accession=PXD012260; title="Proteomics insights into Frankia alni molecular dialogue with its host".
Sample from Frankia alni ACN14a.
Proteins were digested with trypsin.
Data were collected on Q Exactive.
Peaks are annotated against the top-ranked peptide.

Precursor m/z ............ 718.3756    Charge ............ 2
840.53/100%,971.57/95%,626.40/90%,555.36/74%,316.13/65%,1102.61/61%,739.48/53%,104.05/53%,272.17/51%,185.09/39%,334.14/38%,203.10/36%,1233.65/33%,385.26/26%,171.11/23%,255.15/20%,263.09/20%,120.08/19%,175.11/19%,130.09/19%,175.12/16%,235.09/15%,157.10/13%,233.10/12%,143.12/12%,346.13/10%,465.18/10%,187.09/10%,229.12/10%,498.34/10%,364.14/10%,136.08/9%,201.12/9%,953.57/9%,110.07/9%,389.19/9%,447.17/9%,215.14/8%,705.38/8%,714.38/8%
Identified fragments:
104.05: imm(M)
143.12: internal-GL-CO
171.11: internal-GL
175.11: a2
175.12: y1
185.09: b2-H2O
203.10: b2
215.14: internal-TL
233.10: internal-TM
235.09: internal-MM-CO
255.15: y2-NH3
263.09: internal-MM
272.17: y2
316.13: b3-H2O
334.14: b3
346.13: internal-TMM-H2O
364.14: internal-TMM
385.26: y3
447.17: b4-H2O
465.18: b4
498.34: y4
555.36: y5
626.40: y6
739.48: y7
840.53: y8
953.57: y9-H2O
971.57: y9
1102.61: y10
1233.65: y11
Call: TTMMMTLAGLLPR [near certain]
Modified residues: none
Theoretical neutral mass: 1434.7397 Da
Share of listed intensity explained: 89%
Bond coverage: 11 of 12
Protein match: ABC transport protein, ATP-binding component (FRAAL3531, Q0RJY6)
Position in protein: 59-71
Species: Frankia alni
Precursor neutral mass: 1434.737 Da
Residues the ladder does not order: none